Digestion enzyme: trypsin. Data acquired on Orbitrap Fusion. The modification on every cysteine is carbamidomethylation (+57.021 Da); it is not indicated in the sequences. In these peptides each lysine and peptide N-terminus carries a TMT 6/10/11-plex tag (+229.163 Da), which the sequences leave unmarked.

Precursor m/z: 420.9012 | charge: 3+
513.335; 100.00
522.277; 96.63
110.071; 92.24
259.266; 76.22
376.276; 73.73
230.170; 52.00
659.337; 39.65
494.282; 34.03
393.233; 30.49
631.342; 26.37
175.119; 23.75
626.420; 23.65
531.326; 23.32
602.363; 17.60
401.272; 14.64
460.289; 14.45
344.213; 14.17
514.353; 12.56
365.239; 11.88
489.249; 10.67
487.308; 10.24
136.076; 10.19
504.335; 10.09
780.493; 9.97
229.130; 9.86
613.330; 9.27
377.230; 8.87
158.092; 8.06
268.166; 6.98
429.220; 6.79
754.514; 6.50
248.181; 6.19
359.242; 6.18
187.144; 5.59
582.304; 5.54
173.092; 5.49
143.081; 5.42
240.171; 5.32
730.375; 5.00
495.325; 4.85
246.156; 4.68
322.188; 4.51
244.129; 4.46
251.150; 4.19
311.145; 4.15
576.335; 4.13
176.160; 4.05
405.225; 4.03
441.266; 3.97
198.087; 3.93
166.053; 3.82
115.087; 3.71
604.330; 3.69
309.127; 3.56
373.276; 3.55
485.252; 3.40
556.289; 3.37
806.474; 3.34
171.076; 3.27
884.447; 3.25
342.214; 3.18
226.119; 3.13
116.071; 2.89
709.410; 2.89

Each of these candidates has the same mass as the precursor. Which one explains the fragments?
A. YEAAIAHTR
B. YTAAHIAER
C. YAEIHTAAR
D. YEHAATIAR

The answer is D, YEHAATIAR.

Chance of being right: 0.99
Marked peaks: 110.071 (imm(H)), 115.087 (internal-AA-CO), 136.076 (imm(Y)), 143.081 (internal-AA), 158.092 (y1-NH3), 173.092 (internal-AT), 175.119 (y1), 226.119 (internal-AAT-H2O), 229.130 (y2-NH3), 230.170 (intact tag), 244.129 (internal-AAT), 246.156 (y2), 342.214 (y3-NH3), 359.242 (y3), 365.239 (a1), 393.233 (b1), 460.289 (y4), 494.282 (a2), 522.277 (b2), 531.326 (y5), 602.363 (y6), 631.342 (a3), 659.337 (b3), 730.375 (b4), 884.447 (b6-H2O)